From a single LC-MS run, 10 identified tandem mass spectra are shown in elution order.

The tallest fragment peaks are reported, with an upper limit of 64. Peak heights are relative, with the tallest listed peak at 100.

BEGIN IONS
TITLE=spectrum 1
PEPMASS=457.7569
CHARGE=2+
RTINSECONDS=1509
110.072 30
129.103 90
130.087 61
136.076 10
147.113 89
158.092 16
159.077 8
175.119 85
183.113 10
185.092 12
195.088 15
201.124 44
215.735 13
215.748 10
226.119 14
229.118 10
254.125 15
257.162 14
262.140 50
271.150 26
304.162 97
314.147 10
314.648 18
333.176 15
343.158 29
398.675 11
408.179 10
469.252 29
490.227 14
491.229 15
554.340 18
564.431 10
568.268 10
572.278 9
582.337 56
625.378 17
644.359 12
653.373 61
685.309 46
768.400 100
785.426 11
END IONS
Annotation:
y1 147.11
y2 262.14
y3 333.18
y6 644.36
b2 271.15
b4 469.25
b5 582.34
b6 653.37
b7 768.40
y1-18 129.10
y1-17 130.09
b2-17 254.13
a5 554.34
a6 625.38
Top hit: NRPTLADK
Chance of being right: 99%
Other possibilities: none found
Modifications: none | Calculated mass: 913.4981 Da

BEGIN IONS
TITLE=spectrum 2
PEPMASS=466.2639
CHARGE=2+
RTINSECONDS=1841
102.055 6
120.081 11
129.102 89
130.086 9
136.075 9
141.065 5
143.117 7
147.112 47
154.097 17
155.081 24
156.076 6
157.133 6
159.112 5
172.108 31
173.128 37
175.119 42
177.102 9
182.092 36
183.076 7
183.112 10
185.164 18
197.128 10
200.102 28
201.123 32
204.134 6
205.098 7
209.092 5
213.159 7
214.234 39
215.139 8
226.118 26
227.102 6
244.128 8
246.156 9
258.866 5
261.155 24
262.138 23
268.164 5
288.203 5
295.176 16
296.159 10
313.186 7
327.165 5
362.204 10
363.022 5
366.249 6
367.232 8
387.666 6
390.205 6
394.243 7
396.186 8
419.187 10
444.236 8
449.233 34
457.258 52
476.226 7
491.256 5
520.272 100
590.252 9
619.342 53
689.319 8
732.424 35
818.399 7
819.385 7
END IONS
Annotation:
y1 147.11
y2 261.16
y3 362.20
y4 449.23
y5 520.27
y6 619.34
y7 732.42
b2 200.10
b3 313.19
y1-18 129.10
y1-17 130.09
y2-17 244.13
b2-18 182.09
b2-17 183.08
b3-18 295.18
b3-17 296.16
b4-18 394.24
a2 172.11
precursor-18^2 457.26
internal LV-28 185.16
internal LV 213.16
Top hit: QALVASTNK
Chance of being right: 99%
Other possibilities: none found
Modifications: none | Calculated mass: 930.5134 Da

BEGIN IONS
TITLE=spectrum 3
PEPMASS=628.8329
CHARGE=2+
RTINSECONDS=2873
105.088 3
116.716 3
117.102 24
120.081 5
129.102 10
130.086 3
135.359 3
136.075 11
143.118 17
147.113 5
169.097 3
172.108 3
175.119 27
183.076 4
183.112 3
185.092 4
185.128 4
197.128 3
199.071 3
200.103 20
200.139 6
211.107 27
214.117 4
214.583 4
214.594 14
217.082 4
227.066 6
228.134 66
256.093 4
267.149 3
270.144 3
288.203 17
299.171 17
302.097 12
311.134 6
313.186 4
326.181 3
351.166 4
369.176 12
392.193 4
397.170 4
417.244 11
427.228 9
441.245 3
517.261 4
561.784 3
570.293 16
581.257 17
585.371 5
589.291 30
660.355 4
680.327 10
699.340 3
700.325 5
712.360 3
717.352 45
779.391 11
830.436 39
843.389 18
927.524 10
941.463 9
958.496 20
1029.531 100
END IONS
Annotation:
y1 175.12
y2 288.20
y3 417.24
y5 589.29
y6 717.35
y7 830.44
y8 958.50
y9 1029.53
b2 228.13
b3 299.17
b4 427.23
y6-18 699.34
y6-17 700.33
y8-17 941.46
y10-18^2 570.29
b2-17 211.11
a2 200.14
internal QA-28 172.11
internal QA 200.10
internal AQI 313.19
internal QAQI 441.25
Top hit: VQAQIQGDEIR
Chance of being right: 99%
Other possibilities: none found
Modifications: none | Calculated mass: 1255.6521 Da
Looks chimeric with: EDGIYVTM(ox)EGK, charge 2, m/z 629.29; its peaks: y1 147.11, b3 302.10, y5 581.26, y6 680.33, y7 843.39

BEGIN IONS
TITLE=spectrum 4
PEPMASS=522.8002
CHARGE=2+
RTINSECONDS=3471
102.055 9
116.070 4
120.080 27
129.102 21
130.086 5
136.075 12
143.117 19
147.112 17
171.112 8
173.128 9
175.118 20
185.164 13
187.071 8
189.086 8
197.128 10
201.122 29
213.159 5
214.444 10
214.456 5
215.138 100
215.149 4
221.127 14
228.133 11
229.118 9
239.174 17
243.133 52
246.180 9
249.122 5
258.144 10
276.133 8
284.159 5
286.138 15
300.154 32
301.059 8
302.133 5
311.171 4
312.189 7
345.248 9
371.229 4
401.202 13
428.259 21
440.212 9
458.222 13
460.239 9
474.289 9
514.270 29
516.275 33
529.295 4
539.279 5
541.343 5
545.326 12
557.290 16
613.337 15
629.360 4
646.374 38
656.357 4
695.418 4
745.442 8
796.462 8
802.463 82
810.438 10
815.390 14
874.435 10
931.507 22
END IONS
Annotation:
y1 147.11
y2 246.18
y3 345.25
y4 474.29
y5 545.33
y6 646.37
y7 745.44
y8 802.46
y9 931.51
b2 243.13
b3 300.15
y1-18 129.10
y1-17 130.09
a2 215.14
internal VT-28 173.13
internal EG 187.07
internal VT 201.12
internal EV 229.12
internal GVT 258.14
internal EGV 286.14
internal TAE 302.13
internal VTAE 401.20
imm(E) 102.06
Top hit: LEGVTAEVVK
Chance of being right: 99%
Other possibilities: none found
Modifications: none | Calculated mass: 1043.5863 Da

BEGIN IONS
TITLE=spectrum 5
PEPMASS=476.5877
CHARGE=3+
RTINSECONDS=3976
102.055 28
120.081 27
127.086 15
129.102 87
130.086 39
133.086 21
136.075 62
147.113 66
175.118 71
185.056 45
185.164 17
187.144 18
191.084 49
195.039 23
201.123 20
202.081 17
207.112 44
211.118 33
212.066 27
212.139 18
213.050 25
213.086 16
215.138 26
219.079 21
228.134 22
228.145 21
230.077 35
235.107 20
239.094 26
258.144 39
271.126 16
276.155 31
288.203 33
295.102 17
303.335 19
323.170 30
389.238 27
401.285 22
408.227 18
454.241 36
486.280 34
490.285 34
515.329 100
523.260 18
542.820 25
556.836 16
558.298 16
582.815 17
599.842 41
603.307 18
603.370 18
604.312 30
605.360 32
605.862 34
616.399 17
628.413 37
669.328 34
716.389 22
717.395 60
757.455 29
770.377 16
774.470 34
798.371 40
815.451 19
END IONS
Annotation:
y1 147.11
y2 276.16
y3 389.24
y4 490.29
y5 603.37
y7 815.45
y7^2 408.23
y8^2 486.28
y9^2 542.82
y10^2 599.84
b2 230.08
y1-18 129.10
y1-17 130.09
y2-18 258.14
b2-18 212.07
b2-17 213.05
a2 202.08
imm(E) 102.06
Top hit: DNNLRPDLTLEK
Chance of being right: 99%
Other possibilities: none found
Modifications: none | Calculated mass: 1426.7416 Da

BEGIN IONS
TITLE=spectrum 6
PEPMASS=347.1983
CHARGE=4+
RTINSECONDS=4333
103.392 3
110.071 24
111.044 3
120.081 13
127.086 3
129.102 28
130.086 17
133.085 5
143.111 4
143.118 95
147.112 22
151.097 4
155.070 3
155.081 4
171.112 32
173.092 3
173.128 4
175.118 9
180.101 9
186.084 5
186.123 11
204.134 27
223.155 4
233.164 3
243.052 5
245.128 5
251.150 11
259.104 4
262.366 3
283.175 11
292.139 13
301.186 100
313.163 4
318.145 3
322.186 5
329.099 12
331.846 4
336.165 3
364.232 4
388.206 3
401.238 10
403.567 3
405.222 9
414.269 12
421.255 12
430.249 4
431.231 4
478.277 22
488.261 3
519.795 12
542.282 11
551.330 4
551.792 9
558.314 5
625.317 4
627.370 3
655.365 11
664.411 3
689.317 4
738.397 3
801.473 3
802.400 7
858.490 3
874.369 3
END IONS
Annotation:
y1 147.11
y2 204.13
y3 301.19
y3^2 151.10
y4 414.27
y5 551.33
y6 664.41
y7 801.47
y7^2 401.24
y8 858.49
y9^2 478.28
y10^2 551.79
b2 171.11
b4 431.23
y1-18 129.10
y1-17 130.09
y2-18 186.12
y3-18 283.18
y10-64^2 519.80
a2 143.12
internal PG-28 127.09
internal PG 155.08
internal HI-28 223.16
internal HI 251.15
internal PGH 292.14
internal GIM(ox) 318.15
internal IHL 364.23
internal HIH 388.21
internal PGHI 405.22
internal PGHIH 542.28
internal PGHIHL 655.37
imm(H) 110.07
Top hit: IGIM(ox)PGHIHLPGK
Chance of being right: 99%
Other possibilities: none found
Modifications: oxidation on M4 | Calculated mass: 1384.7649 Da

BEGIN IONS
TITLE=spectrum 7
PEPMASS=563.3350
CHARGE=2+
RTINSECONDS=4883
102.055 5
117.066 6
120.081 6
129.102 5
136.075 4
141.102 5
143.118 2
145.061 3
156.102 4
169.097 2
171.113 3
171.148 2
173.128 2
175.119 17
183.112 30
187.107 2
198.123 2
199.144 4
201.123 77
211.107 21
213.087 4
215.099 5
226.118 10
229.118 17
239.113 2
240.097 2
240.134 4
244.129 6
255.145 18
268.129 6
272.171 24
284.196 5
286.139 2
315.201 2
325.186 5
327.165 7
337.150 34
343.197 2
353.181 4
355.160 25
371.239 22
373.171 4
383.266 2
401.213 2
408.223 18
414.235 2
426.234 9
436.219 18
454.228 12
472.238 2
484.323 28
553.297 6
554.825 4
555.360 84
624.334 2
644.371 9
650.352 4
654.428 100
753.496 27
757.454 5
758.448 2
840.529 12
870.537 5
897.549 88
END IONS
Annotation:
y1 175.12
y2 272.17
y3 371.24
y4 484.32
y5 555.36
y6 654.43
y7 753.50
y8 840.53
y9 897.55
b2 229.12
b3 286.14
b4 373.17
b5 472.24
y2-17 255.15
b2-18 211.11
b3-18 268.13
b4-18 355.16
b5-18 454.23
b6-18 553.30
b7-18 624.33
a1 102.06
a2 201.12
precursor-17^2 554.83
internal GS-28 117.07
internal VA-28 143.12
internal GS 145.06
internal SV-18 169.10
internal VA 171.11
internal VV-28 171.15
internal SV 187.11
internal VV 199.14
internal VGS-18 226.12
internal VGS 244.13
internal VAI 284.20
internal VGSV 343.20
internal VVAI 383.27
Top hit: EVGSVVAIVPR
Chance of being right: 99%
Other possibilities: none found
Modifications: none | Calculated mass: 1124.6554 Da

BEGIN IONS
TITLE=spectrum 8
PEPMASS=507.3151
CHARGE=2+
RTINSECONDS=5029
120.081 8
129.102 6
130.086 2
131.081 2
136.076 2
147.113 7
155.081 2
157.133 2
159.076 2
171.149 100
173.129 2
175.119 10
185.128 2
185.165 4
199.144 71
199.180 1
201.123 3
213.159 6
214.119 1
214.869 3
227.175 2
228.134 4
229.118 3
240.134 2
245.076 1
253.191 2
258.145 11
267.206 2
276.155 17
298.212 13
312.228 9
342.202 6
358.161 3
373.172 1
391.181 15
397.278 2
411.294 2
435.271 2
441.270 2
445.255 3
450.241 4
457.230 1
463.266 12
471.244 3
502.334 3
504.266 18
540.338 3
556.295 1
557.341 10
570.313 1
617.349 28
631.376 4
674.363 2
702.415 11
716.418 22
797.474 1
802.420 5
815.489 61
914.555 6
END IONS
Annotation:
y1 147.11
y2 276.16
y3 391.18
y4 504.27
y5 617.35
y6 716.42
y7 815.49
y8 914.56
b2 199.14
b3 298.21
b4 397.28
y1-18 129.10
y1-17 130.09
y2-18 258.15
y3-18 373.17
y7-18 797.47
a2 171.15
internal VI-28 185.17
internal IL-28 199.18
internal LD-28 201.12
internal VI 213.16
internal IL 227.18
internal LD 229.12
internal DE 245.08
internal VVI 312.23
internal ILD 342.20
internal LDE 358.16
internal VVVI 411.29
internal VILD 441.27
internal ILDE 471.24
Top hit: VVVVILDEK
Chance of being right: 99%
Other possibilities: none found
Modifications: none | Calculated mass: 1012.6168 Da

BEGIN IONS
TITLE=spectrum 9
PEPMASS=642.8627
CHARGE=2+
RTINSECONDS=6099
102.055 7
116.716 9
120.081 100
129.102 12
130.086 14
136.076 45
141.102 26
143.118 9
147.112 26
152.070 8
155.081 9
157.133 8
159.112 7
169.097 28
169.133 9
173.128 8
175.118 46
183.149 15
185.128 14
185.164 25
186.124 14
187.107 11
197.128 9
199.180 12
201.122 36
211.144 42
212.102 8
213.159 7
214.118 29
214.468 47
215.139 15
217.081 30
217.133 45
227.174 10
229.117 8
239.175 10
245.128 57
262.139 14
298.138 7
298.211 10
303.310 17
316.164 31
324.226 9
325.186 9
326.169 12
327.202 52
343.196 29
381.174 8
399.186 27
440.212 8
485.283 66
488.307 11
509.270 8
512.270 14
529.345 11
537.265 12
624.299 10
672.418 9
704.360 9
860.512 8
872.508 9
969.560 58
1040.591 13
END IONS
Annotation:
y1 147.11
y2 262.14
y4 488.31
y8 872.51
y9 969.56
y9^2 485.28
y10 1040.59
b2 245.13
b3 316.16
y1-18 129.10
y1-17 130.09
a2 217.13
internal PAE 298.14
internal ALL 298.21
internal PAPAEA 537.27
imm(E) 102.06
imm(F) 120.08
Top hit: FPAPAEALLIDK
Chance of being right: 99%
Other possibilities: none found
Modifications: none | Calculated mass: 1283.7125 Da

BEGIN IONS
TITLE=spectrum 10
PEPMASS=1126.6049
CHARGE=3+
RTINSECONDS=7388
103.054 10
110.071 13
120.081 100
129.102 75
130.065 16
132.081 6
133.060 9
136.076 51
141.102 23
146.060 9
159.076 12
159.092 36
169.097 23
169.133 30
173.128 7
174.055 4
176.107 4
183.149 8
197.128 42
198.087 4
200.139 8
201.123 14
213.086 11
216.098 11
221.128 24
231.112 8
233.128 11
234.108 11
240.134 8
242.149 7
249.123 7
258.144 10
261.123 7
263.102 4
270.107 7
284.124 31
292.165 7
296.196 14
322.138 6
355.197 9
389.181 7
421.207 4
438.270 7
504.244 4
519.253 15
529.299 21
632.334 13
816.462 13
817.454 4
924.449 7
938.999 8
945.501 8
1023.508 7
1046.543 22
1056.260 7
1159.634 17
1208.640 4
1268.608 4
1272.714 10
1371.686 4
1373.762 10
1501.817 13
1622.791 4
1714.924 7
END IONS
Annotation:
y4 519.25
y5 632.33
y7 816.46
y8 945.50
y9 1046.54
y10 1159.63
y11 1272.71
y12 1373.76
y13 1501.82
y15 1714.92
b3 258.14
b18^2 939.00
b3-18 240.13
b23-17^2 1208.64
a2 129.10
imm(H) 110.07
Top hit: VGTLPSHLAALM(ox)QTNINVQTLLTEAILTENR
Chance of being right: 90%
Other possibilities: none found
Modifications: oxidation on M12 | Calculated mass: 3376.8024 Da

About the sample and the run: Protease used: trypsin. MS/MS acquired on Q Exactive HF.